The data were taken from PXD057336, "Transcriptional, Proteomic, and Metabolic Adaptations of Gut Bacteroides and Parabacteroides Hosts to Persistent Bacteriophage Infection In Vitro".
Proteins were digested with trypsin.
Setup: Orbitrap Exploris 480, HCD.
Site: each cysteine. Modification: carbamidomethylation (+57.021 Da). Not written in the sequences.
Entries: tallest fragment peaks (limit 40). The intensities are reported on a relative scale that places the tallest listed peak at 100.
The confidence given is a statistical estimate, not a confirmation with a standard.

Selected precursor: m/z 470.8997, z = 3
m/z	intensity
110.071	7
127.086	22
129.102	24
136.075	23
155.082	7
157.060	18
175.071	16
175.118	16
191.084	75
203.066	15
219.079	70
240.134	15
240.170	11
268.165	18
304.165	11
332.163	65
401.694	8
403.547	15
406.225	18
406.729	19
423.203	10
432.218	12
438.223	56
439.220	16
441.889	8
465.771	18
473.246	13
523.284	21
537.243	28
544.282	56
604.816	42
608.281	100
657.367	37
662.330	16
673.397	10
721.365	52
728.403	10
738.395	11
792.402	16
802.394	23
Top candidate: SDYDKEKLQER, secure, 99%
Elemental formula: C59H95N17O23
Monoisotopic mass: 1409.6787 Da
Explained intensity: 21%
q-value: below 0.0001
Stretches of unproven order: K5-E6, K7-L8, Q9-E10
Interpreted peaks:
ion	m/z
y9 2+	604.816
imm Y	136.075
y8 2+	523.284
y7 2+	465.771
a2	175.071
y10 2+	662.330
y1	175.118
b2	203.066
y9 3+	403.547
y3	432.218
y5	673.397
y10 3+	441.889
Likely co-fragmented peptide: M[Oxidation]AIANTM[Oxidation]R, 2+, precursor 470.22. Ions: b2 219.079, b3 332.163, y3 423.203, y4 537.243, y5 608.281, y6 721.365, y7 792.402